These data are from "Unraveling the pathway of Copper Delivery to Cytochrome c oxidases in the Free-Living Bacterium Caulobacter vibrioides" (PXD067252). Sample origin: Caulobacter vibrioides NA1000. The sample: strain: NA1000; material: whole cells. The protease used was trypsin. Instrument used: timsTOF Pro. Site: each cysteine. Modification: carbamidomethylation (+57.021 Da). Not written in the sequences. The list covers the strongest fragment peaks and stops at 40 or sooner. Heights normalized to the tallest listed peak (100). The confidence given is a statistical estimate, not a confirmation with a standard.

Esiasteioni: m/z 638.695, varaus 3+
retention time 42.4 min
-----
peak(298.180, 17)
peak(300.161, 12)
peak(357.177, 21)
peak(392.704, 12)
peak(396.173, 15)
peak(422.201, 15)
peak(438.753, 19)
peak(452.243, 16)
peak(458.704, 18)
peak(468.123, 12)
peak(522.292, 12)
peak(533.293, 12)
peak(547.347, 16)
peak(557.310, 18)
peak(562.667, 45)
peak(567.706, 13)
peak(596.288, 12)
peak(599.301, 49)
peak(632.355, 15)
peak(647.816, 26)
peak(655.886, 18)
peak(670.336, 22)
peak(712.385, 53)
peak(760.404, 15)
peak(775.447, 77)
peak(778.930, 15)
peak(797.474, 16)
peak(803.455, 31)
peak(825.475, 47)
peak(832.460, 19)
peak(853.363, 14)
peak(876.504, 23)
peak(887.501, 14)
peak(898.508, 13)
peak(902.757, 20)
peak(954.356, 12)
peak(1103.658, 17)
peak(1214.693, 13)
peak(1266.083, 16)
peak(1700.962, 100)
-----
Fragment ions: [(775.447, "y6"), (876.504, "y7"), (438.753, "y7^2"), (1700.962, "y15"), (1214.693, "y10-17"), (357.177, "PGTT internal"), (599.301, "PGTTIE internal")]
Top candidate: AAAPGTTIEILTPDFLRK
ID confidence: tentative, 60%